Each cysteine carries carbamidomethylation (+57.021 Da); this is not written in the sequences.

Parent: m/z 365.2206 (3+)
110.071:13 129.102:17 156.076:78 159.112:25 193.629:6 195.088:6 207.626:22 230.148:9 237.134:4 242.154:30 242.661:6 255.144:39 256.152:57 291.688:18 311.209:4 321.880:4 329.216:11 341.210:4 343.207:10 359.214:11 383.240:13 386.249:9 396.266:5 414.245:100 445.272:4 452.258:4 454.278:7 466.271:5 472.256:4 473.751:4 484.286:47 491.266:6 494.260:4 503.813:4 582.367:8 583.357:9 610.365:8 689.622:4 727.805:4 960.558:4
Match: SVRAPVTKVH
Reliability: 0.99
Other candidates: none found
Modifications: none
Calculated monoisotopic mass: 1092.6404 Da
Share of listed intensity explained: 80%
Protein: PDZ and LIM domain protein 3 (PDLIM3, Q53GG5)
Species: Homo sapiens
Fragment matches: 110.07: immonium H, 156.08: y1+, 159.11: a2+, 207.63: b4++, 230.15: TK internal, 237.13: y2-H2O+, 255.14: y2+, 256.15: b5++, 311.21: VTK-H2O internal, 329.22: VTK internal, 343.21: b3+, 359.21: precursor-H2O+++, 383.24: y3+, 386.25: a4+, 414.25: b4+, 445.27: y8-H2O++, 454.28: y8++, 466.27: y4-H2O+, 484.29: y4+, 503.81: y9++, 582.37: a6+, 583.36: y5+, 610.37: b6+

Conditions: Material from Homo sapiens was analysed. The peptide ions were fragmented by HCD.